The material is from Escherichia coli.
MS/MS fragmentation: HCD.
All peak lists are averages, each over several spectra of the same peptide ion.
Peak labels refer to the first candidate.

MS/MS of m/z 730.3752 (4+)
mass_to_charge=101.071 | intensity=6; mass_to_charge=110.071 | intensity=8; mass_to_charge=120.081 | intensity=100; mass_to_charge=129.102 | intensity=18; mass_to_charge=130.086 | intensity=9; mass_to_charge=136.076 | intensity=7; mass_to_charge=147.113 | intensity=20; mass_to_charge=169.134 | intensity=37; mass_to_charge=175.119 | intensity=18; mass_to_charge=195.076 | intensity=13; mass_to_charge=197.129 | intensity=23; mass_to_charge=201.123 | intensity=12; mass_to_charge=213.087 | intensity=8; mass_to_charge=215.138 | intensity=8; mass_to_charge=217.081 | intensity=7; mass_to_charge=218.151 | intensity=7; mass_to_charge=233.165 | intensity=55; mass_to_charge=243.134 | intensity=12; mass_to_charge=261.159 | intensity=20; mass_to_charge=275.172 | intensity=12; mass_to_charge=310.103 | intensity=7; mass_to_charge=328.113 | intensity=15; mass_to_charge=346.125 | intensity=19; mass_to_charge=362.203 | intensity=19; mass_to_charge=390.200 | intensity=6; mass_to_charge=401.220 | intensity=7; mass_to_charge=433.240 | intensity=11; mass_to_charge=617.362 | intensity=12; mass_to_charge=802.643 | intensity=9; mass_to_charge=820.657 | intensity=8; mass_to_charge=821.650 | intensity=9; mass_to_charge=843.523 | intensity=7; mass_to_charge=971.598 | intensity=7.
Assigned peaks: 147.113: y1, 218.151: y2, 275.172: y3, 362.203: y4, 433.240: y5, 617.362: y7, 843.523: y9, 971.598: y10, 261.159: b2, 390.200: b3, 129.102: y1-H2O, 130.086: y1-NH3, 201.123: y2-NH3, 233.165: a2, 169.134: int(PV-CO), 197.129: int(PV), 215.138: int(LE-CO), 217.081: int(TD), 243.134: int(LE), 328.113: int(ETD-H2O), 346.125: int(ETD), 401.220: int(PVFG), 101.071: immonium Q, 110.071: immonium H, 120.081: immonium F
Suggested sequence: FLETDIPVFGIC(+305.07)LGHQLLALASGAK
Reliability: 90%
Elemental formula: C131H208N32O39S2 | Protein match: Carbamoyl phosphate synthase small chain (carA, P0A6F1) | Residues: 258-282 | Species: Escherichia coli | Order not fixed by the main ion series: F1-L2, T4-H15, A19-L20